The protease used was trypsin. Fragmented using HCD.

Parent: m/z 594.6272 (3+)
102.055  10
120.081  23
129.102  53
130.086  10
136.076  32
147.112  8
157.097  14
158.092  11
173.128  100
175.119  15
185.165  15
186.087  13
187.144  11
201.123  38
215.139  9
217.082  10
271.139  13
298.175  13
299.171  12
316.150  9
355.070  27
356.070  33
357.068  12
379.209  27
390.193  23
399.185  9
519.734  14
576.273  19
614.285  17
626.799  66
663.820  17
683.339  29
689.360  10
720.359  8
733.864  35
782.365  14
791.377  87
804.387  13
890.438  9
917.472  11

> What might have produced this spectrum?
SLDTITLSGDERDFGR
Reliability: firm

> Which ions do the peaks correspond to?
Imm-E: 102.055
Imm-F: 120.081
y1-NH3: 158.092
a2: 173.128
y1: 175.119
int TI-CO: 187.144
b2: 201.123
int TI: 215.139
int DT: 217.082
b3: 316.150
y3: 379.209
y6++: 390.193
b4-H2O: 399.185
y9++: 519.734
y10++: 576.273
y11++: 626.799
y12++: 683.339
y13++: 733.864
y14++: 791.377
b15++: 804.387

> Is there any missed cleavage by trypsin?
1 skipped, after R12.